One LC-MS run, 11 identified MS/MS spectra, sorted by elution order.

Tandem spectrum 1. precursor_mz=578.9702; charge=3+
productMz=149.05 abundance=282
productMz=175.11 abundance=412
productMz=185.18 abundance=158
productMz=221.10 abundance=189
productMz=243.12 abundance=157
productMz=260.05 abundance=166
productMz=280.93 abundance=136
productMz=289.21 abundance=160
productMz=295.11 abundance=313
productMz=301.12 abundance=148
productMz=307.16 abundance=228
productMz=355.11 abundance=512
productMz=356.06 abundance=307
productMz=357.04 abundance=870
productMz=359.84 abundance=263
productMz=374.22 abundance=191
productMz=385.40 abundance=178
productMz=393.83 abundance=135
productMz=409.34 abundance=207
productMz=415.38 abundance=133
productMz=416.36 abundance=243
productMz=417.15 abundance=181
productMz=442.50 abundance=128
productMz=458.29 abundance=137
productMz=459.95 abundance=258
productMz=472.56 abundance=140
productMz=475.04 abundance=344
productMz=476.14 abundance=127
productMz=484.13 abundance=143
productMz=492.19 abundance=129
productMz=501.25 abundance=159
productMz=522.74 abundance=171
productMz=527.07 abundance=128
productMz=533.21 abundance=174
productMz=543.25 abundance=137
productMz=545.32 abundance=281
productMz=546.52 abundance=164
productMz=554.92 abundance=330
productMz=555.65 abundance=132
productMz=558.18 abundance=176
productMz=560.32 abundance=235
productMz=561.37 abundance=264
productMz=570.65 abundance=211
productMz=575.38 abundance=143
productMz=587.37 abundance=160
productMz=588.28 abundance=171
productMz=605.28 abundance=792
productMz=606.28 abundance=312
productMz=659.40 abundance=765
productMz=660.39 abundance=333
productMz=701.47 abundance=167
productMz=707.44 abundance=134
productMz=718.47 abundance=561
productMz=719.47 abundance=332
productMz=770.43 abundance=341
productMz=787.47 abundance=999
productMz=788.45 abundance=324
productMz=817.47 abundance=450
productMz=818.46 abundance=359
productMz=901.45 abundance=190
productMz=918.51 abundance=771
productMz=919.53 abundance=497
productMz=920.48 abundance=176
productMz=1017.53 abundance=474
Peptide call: NKTNFLVMQNEQIR 99%
Calculated mass: 1733.8883 Da; Measured neutral mass: 1733.889 Da
Ions assigned: y1 175.11, b2 243.12, b6++ 359.84, b7++ 409.34, y3 416.36, b4 458.29, y7++ 459.95, b8++ 475.04, y4 545.32, b5-NH3 588.28, b5 605.28, b5 13C 606.28, y5 659.40, b6 718.47, b6 13C 719.47, y6-NH3 770.43, y6 787.47, y6 13C 788.45, b7 817.47, y7-NH3 901.45, y7 918.51, y7 13C 919.53, y8 1017.53

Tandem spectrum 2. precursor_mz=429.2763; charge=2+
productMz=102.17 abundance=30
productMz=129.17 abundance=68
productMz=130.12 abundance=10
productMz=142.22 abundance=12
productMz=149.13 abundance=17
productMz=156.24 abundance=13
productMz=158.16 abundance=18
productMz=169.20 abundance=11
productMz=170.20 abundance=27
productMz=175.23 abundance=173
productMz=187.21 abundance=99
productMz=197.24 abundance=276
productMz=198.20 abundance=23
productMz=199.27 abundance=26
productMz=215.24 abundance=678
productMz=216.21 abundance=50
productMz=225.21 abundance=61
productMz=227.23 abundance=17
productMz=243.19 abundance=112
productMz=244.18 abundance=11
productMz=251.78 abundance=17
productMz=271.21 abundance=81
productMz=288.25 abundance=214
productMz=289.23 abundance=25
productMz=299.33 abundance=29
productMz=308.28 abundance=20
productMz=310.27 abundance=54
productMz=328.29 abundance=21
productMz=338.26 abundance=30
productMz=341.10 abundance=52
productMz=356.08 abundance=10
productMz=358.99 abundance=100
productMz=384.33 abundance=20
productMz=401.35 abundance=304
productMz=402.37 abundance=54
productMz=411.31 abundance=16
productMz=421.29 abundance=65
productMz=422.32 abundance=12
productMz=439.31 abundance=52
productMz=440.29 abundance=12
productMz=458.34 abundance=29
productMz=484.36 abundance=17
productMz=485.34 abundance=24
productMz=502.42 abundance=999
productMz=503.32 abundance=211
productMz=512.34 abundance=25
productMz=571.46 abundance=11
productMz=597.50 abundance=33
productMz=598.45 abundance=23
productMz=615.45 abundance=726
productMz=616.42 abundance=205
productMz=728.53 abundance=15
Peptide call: EIITILR 95%
Calculated mass: 856.5382 Da; Measured neutral mass: 856.538 Da
Ions assigned: a1 102.17, y1 175.23, a2 215.24, b2-H2O 225.21, b2 243.19, y2-NH3 271.21, y2 288.25, a3 328.29, b3-H2O 338.26, y3-NH3 384.33, y3 401.35, y3 13C 402.37, b4-H2O 439.31, b4-H2O 13C 440.29, y4-NH3 485.34, y4 502.42, y4 13C 503.32, y5-H2O 597.50, y5 615.45, y5 13C 616.42

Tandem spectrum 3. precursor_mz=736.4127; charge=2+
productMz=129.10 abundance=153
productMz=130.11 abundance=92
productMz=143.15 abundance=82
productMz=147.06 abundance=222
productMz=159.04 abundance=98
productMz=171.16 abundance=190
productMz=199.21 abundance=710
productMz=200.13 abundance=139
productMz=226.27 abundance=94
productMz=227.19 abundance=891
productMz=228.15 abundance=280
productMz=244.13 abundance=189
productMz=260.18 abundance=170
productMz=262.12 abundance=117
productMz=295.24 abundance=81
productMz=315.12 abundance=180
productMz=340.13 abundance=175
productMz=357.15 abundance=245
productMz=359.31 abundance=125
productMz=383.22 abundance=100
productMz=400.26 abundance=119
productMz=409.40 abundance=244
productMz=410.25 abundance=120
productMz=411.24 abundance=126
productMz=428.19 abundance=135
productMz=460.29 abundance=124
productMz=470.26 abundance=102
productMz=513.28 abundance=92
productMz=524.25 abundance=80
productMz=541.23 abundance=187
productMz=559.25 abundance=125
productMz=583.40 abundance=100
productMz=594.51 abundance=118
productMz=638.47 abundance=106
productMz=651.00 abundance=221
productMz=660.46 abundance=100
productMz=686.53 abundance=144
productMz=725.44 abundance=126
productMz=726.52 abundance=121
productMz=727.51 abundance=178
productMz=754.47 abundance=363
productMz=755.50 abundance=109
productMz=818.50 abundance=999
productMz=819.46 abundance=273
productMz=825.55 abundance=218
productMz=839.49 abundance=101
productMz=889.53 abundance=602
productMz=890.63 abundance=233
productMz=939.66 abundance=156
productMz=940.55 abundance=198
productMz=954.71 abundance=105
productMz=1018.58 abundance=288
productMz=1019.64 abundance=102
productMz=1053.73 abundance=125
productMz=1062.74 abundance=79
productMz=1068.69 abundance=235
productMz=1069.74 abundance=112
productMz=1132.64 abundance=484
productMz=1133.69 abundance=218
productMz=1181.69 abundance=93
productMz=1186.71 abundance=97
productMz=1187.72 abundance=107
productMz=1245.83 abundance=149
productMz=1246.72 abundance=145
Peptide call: LLINEAPNM(+15.99)TVLK 99%
Calculated mass: 1470.8116 Da; Measured neutral mass: 1470.811 Da
Ions assigned: y1-H2O 129.10, y1 147.06, a2 199.21, b2 227.19, y2 260.18, y3 359.31, y4 460.29, b5 583.40, precursor-H2O++ 727.51, y7 818.50, y7 13C 819.46, y8 889.53, y8 13C 890.63, y9 1018.58, y9 13C 1019.64, y10 1132.64, y10 13C 1133.69

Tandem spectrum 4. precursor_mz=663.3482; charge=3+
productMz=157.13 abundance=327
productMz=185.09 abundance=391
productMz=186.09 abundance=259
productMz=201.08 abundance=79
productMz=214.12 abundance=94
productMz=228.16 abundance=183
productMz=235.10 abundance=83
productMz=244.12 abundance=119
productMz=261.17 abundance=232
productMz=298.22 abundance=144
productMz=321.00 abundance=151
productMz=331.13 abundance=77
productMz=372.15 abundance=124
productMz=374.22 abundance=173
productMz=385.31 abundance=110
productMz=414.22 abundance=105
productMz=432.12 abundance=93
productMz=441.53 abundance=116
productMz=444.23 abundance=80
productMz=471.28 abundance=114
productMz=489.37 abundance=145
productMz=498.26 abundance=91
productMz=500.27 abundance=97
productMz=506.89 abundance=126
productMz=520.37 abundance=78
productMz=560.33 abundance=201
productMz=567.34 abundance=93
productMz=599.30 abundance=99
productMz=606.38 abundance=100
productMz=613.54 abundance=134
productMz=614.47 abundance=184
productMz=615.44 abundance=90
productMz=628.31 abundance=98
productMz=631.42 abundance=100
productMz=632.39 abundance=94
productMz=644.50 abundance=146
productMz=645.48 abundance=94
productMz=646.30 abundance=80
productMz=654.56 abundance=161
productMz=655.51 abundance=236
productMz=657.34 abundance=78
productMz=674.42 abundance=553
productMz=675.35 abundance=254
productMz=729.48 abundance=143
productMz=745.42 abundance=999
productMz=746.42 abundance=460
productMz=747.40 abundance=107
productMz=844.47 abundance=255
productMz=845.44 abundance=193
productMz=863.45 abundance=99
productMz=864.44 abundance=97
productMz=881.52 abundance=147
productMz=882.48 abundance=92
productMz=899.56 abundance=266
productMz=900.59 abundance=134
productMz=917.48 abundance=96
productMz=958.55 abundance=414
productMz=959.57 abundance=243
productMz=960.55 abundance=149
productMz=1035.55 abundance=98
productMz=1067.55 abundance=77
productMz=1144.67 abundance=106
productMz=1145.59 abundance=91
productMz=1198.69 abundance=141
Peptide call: ALLSQDTSTINVANADINK 99%
Calculated mass: 1987.0222 Da; Measured neutral mass: 1987.023 Da
Ions assigned: a2 157.13, b2 185.09, y2-NH3 244.12, y2 261.17, b3 298.22, y3 374.22, b4 385.31, y4 489.37, b10-H2O++ 506.89, y5 560.33, b12-H2O++ 613.54, b6 628.31, y6 674.42, y6 13C 675.35, b7 or y14-H2O++ 729.48, y7 745.42, y7 13C 746.42, y8 844.47, b9 917.48, y9 958.55, y9 13C 959.57, b11 1144.67, b11 13C 1145.59

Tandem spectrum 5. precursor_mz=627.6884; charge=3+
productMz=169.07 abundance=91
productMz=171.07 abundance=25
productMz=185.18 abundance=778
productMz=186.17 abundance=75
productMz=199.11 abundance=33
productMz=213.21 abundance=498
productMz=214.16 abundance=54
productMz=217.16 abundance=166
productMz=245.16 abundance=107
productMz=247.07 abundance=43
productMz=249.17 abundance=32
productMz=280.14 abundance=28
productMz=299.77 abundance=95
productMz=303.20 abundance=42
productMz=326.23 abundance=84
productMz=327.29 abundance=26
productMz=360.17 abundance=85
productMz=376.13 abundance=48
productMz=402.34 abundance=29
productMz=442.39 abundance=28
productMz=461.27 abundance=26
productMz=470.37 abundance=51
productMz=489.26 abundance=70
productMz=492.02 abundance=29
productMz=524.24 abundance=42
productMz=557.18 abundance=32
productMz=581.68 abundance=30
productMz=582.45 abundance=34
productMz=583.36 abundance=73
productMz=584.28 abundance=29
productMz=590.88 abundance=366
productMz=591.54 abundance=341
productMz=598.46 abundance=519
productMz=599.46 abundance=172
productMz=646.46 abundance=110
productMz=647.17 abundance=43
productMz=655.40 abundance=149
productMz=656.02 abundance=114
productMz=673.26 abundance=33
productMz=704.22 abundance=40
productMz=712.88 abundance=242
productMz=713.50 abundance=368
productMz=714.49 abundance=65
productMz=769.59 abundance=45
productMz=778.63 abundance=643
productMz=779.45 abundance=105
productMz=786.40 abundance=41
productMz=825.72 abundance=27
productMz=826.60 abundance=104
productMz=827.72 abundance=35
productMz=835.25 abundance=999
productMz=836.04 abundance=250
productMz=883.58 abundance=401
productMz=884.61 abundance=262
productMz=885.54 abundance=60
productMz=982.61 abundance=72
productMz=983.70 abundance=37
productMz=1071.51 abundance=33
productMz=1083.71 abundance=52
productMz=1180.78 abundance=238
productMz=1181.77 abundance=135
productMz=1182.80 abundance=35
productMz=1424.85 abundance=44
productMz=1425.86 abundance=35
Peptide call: LVIMDEPTVGLDPVVRK 99%
Calculated mass: 1880.0441 Da; Measured neutral mass: 1880.043 Da
Ions assigned: a2 185.18, b2 213.21, y5++ 299.77, y2 303.20, b3 326.23, y3 402.34, y8++ 442.39, y9++ 492.02, y11++ 590.88, y5 598.46, y5 13C 599.46, y12-H2O++ 646.46, y12++ 655.40, y13++ 712.88, y6 713.50, y6 13C 714.49, y14-H2O++ 769.59, y14++ 778.63, y7 826.60, y7 13C 827.72, y15++ 835.25, y8 883.58, y9 982.61, y9 13C 983.70, y10 1083.71, y11 1180.78, y11 13C 1181.77, y13 1424.85, y13 13C 1425.86

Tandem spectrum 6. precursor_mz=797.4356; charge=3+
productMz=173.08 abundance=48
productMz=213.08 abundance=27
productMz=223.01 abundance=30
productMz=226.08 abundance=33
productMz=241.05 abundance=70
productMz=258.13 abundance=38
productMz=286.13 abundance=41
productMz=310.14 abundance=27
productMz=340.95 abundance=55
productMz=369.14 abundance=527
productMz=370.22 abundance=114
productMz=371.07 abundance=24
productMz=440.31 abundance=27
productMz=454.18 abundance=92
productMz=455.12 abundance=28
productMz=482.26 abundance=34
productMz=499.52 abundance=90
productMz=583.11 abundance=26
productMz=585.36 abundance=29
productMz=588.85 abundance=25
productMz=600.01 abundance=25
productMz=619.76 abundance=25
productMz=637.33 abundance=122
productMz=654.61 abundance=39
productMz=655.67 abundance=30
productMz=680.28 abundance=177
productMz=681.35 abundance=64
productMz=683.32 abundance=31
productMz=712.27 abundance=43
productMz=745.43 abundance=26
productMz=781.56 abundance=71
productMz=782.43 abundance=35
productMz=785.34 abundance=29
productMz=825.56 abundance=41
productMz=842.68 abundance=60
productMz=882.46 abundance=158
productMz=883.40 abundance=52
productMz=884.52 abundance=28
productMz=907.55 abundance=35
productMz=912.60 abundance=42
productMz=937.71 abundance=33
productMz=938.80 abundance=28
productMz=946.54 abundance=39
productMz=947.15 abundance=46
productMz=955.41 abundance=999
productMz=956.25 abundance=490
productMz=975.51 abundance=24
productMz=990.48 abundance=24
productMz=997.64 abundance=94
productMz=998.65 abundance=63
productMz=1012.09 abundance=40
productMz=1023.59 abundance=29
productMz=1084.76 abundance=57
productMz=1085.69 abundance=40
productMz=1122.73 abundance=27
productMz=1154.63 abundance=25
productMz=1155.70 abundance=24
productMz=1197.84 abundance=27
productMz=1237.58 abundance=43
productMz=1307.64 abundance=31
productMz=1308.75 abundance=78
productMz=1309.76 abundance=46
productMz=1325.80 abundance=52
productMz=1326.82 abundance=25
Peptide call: (-17.03)-QEQIPQSTGLQLSPGIEQVKVK 90%
Calculated mass: 2389.2853 Da; Measured neutral mass: 2389.285 Da
Ions assigned: a2 213.08, b2 241.05, b3 369.14, b3 13C 370.22, a4 454.18, b4 482.26, y9++ or y14+++ 499.52, y18+++ 637.33, y7-H2O 825.56, y16++ 842.68, y8-H2O 882.46, y8-H2O 13C 883.40, y18++ 955.41, y9 997.64, y9 13C 998.65, y10 1084.76, y10 13C 1085.69, b21++ 1122.73, y11 1197.84, y12-NH3 1308.75, y12-NH3 13C 1309.76, y12 1325.80, y12 13C 1326.82

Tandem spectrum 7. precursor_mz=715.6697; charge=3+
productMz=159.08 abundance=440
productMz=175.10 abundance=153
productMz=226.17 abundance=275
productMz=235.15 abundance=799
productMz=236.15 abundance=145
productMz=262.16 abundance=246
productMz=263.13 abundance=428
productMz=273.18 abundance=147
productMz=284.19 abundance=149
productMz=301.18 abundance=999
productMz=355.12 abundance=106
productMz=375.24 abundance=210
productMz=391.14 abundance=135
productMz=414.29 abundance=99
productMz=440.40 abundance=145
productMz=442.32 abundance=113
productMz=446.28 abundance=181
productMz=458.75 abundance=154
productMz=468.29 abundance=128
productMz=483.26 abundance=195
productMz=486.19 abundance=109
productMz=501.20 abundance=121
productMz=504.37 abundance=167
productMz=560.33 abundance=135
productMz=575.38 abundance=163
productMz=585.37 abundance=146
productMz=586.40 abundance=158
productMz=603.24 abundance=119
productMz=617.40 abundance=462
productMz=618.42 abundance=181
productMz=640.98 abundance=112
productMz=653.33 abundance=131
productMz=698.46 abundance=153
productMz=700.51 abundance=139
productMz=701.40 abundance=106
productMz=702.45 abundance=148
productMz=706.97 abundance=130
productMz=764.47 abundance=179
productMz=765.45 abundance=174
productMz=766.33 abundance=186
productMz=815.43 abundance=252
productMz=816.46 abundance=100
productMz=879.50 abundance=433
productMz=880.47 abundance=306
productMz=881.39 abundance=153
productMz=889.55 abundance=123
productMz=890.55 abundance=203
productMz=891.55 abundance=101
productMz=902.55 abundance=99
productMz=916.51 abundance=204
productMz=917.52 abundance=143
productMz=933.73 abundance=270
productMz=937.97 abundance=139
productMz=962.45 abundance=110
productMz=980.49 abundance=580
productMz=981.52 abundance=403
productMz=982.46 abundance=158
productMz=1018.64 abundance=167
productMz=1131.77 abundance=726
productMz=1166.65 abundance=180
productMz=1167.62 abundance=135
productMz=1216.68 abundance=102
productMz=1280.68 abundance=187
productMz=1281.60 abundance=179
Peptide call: VYSSTDLVNWTDM(+15.99)GNALSR 99%
Calculated mass: 2143.9844 Da; Measured neutral mass: 2143.987 Da
Ions assigned: immonium W 159.08, y1 175.10, a2 235.15, y2 262.16, b2 263.13, y3 375.24, y8++ 440.40, y4 446.28, y5 560.33, y6 617.40, y6 13C 618.42, y11++ 640.98, b6 653.33, y7 764.47, b7 766.33, y8 879.50, y8 13C 880.47, y16-H2O++ 889.55, y9-H2O or b9-NH3 962.45, y9 980.49, y9 13C 981.52, y10 1166.65, y10 13C 1167.62, y11 1280.68, y11 13C 1281.60

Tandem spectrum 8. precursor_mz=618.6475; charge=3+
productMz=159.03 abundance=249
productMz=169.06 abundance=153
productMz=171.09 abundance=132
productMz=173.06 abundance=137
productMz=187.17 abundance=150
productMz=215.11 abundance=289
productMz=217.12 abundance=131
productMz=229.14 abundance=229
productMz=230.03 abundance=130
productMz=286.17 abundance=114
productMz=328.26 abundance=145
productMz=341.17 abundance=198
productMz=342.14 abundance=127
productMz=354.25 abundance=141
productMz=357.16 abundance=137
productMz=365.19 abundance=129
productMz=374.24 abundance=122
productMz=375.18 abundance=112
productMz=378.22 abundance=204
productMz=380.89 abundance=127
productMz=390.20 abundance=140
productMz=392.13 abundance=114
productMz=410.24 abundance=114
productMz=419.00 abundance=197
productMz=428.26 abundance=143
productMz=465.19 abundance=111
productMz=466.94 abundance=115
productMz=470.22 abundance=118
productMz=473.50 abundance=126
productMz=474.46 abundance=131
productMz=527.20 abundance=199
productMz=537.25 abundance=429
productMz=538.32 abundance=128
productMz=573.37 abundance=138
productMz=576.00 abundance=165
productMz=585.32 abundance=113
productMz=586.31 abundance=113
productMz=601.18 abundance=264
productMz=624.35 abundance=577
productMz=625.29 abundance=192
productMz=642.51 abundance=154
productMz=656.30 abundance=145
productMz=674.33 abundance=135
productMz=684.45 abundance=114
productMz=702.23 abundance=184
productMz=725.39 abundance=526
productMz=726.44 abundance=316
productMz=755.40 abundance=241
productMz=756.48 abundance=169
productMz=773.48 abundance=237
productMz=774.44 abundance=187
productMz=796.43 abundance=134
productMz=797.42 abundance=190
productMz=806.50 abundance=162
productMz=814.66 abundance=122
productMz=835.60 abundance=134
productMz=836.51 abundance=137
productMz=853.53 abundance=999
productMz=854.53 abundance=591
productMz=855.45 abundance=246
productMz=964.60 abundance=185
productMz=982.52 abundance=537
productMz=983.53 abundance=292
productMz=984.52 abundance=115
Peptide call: VDLSWTAVEGATSYNIK 99%
Calculated mass: 1852.9207 Da; Measured neutral mass: 1852.921 Da
Ions assigned: immonium W 159.03, a2 187.17, b2 215.11, b3 328.26, y3 374.24, y4 537.25, y4 13C 538.32, b5 601.18, y5 624.35, y5 13C 625.29, b6 702.23, y6 725.39, y6 13C 726.44, b7 773.48, y7 796.43, y8 853.53, y9 982.52, y9 13C 983.53

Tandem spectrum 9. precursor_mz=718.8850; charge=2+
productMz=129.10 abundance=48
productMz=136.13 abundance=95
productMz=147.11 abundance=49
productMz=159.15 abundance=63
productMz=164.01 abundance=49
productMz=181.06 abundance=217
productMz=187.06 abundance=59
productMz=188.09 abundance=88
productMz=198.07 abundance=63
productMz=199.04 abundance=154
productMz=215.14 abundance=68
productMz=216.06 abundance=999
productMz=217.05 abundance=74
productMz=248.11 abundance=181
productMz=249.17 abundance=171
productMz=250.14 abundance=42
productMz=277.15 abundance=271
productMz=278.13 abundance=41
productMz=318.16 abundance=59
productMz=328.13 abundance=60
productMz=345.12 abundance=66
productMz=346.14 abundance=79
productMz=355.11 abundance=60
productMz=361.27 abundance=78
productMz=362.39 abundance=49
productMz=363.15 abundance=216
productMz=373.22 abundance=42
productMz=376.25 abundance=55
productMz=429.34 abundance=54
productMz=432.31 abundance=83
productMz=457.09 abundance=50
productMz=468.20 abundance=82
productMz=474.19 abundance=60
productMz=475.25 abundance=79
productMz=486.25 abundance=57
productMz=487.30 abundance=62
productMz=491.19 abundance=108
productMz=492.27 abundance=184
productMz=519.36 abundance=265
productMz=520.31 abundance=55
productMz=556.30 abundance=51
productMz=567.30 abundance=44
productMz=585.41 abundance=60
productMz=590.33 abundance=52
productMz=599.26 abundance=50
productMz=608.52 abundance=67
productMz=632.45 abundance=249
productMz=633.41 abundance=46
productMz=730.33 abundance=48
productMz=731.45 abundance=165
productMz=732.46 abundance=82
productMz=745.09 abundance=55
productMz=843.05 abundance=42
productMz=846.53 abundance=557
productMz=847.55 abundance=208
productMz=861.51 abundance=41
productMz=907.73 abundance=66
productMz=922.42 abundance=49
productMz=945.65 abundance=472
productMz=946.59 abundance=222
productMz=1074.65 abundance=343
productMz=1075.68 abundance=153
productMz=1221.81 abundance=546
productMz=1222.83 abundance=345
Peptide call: SQFEVDVISAITK 99%
Calculated mass: 1435.7559 Da; Measured neutral mass: 1435.755 Da
Ions assigned: y1-H2O 129.10, y1 147.11, a2 188.09, b2-H2O 198.07, b2-NH3 199.04, b2 216.06, y2 248.11, b3-H2O 345.12, b3-NH3 346.14, y3 361.27, b3 363.15, y4 432.31, b4-H2O 474.19, b4-NH3 475.25, b4 492.27, y5 519.36, y5 13C 520.31, y6 632.45, y6 13C 633.41, y7 731.45, y7 13C 732.46, y8 846.53, y8 13C 847.55, y9 945.65, y9 13C 946.59, y10 1074.65, y10 13C 1075.68, y11 1221.81, y11 13C 1222.83

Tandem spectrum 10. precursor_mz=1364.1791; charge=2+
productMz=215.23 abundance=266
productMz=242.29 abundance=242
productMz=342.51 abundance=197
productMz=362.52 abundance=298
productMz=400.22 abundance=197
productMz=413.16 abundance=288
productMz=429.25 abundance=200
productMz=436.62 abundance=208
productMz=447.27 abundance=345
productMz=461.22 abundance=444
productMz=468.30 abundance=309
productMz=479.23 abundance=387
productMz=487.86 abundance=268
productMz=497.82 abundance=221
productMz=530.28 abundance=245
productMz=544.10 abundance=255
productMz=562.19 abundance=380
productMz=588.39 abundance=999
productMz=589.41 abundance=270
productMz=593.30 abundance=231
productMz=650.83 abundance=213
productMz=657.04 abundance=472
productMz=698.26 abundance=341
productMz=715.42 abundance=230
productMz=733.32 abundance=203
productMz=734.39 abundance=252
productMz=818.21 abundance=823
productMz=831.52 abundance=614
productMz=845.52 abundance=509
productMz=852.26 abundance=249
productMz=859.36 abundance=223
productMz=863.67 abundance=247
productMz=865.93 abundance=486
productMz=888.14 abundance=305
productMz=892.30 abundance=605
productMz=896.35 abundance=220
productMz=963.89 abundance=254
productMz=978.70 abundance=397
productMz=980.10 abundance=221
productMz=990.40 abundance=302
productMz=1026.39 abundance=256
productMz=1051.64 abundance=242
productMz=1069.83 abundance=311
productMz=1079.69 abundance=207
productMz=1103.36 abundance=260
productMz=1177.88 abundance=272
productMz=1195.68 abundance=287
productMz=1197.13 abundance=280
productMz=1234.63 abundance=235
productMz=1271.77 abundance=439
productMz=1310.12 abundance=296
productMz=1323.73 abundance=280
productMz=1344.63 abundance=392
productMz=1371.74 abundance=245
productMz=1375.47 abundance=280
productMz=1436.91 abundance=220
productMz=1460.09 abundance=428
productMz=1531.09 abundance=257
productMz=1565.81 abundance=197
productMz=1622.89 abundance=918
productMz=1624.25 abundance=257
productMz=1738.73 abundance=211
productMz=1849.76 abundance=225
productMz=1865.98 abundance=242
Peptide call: VYDTITGIQNGELEDTFGWTQIVK 90%
Calculated mass: 2726.3439 Da; Measured neutral mass: 2726.344 Da
Ions assigned: b4-H2O 461.22, b4 479.23, y5 588.39, y5 13C 589.41, y7 831.52, b8-H2O 845.52, b8 863.67, y8 978.70, y9 1079.69, y11 1323.73, y12 1436.91, y13 1565.81, y14 1622.89

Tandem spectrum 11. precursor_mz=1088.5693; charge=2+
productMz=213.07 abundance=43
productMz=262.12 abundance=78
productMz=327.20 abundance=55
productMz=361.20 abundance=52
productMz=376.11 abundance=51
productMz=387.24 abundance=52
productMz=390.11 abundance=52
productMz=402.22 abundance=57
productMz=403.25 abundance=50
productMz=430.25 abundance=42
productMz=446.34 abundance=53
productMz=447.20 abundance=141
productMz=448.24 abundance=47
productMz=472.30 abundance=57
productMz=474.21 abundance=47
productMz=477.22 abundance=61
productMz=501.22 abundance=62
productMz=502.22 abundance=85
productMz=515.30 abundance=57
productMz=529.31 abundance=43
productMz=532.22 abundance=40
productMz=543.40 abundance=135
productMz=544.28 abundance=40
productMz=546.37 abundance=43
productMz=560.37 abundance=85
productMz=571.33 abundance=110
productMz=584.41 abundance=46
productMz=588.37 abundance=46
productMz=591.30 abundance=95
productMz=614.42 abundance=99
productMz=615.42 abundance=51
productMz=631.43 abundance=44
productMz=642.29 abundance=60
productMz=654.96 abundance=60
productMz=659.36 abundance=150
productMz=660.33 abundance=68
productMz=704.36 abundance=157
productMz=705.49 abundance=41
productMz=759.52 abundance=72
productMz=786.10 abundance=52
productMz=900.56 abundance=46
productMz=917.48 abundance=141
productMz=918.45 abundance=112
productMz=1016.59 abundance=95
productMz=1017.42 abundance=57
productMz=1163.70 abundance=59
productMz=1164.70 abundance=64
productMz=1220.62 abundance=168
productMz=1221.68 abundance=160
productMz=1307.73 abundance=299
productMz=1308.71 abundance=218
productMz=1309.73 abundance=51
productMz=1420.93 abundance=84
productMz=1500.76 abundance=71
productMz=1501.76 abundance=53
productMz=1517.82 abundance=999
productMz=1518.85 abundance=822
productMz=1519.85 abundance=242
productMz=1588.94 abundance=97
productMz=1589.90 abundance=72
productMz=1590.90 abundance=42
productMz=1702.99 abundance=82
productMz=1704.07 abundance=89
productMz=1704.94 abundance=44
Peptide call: VLGGFNAPISGFVNVLNGNMR 99%
Calculated mass: 2175.1259 Da; Measured neutral mass: 2175.124 Da
Ions assigned: b2 213.07, b4 327.20, y3-H2O 402.22, a5 446.34, b5 474.21, y4 477.22, a6 560.37, b6-NH3 571.33, b6 588.37, y5 591.30, a7 631.43, b7-NH3 642.29, b7 659.36, b7 13C 660.33, y6 704.36, y6 13C 705.49, y14++ 759.52, y8-NH3 900.56, y8 917.48, y9 1016.59, y9 13C 1017.42, y10 1163.70, y11 1220.62, y11 13C 1221.68, y12 1307.73, y12 13C 1308.71, y13 1420.93, y14-NH3 1500.76, y14-NH3 13C 1501.76, y14 1517.82, y14 13C 1518.85, y15 1588.94, y15 13C 1589.90, y16 1702.99, y16 13C 1704.07

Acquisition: Sample details: organism: Ruminiclostridium cellulolyticum + Desulfovibrio vulgaris + Methanospirillum hungatei + Methanosaeta concilii; strain: H10 + Hildenborough + JF-1 + GP6; material: cells (quad-culture cell pellet); medium: modified VM medium with 10 g/L cellulose. The peptides result from digestion with trypsin. Recorded with HCD fragmentation (instrument: LTQ Orbitrap Elite). Expect fragment mass errors of up to 0.5 m/z.